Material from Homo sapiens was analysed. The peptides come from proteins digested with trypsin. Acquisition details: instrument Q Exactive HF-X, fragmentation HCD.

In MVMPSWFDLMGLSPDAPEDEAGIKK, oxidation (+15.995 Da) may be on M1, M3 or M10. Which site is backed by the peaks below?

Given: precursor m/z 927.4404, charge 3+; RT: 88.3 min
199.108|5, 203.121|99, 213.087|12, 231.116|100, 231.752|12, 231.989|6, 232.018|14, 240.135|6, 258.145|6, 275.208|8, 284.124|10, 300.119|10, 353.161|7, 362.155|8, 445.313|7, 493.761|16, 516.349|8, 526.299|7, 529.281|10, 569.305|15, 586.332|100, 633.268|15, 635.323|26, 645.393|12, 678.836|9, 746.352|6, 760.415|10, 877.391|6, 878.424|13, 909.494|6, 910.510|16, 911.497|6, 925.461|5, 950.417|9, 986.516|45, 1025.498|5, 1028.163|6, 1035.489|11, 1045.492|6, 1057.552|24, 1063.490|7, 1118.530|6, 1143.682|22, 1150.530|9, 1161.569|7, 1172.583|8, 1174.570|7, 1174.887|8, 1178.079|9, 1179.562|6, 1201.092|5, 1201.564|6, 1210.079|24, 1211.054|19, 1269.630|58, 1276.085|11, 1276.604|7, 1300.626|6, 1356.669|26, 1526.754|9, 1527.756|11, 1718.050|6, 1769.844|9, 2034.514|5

The residue carrying it is M10: MVMPSWFDLM(ox)GLSPDAPEDEAGIKK. Supporting ion data: b3 at 362.155 and y22^2 at 1210.079. Fit: M10, not M3. With the modification on M10 there is a fit to b2 at 231.116, b3 at 362.155 and y22^2 at 1210.079; with it on M1 there is not.

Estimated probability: 99%
Ion assignments: 203.121 [a2], 213.087 [internal PD], 231.116 [b2], 240.135 [internal GLS-H2O], 258.145 [internal GLS], 275.208 [y2], 284.124 [internal PDA], 300.119 [internal SPD], 362.155 [b3], 445.313 [y4], 493.761 [y9^2], 516.349 [y5], 529.281 [y10^2], 633.268 [internal PSWFD], 635.323 [y12^2], 645.393 [y6], 678.836 [y13^2], 746.352 [internal PSWFDL], 760.415 [y7], 986.516 [y9], 1057.552 [y10], 1172.583 [y11], 1178.079 [y22-CH4SO^2], 1201.564 [y22-NH3^2], 1210.079 [y22^2], 1269.630 [y12], 1356.669 [y13], 1526.754 [y15], 1527.756 [y15 isotope], 1769.844 [y17-NH3]